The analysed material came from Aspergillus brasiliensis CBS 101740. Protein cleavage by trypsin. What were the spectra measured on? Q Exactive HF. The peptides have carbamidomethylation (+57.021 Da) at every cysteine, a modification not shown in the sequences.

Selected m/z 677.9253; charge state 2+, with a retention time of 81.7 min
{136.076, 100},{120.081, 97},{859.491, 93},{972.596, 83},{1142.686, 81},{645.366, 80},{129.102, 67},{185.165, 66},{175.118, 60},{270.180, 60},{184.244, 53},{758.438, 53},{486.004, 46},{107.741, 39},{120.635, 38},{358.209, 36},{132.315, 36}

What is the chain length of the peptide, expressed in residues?
Its length is 13 residues.

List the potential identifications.
LVGLLTLGNVLSR (0.99)

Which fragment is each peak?
175.118,y1
185.165,a2
270.180,b3
358.209,y3-NH3
645.366,y6
859.491,y8
1142.686,y11

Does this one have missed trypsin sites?
No site was missed.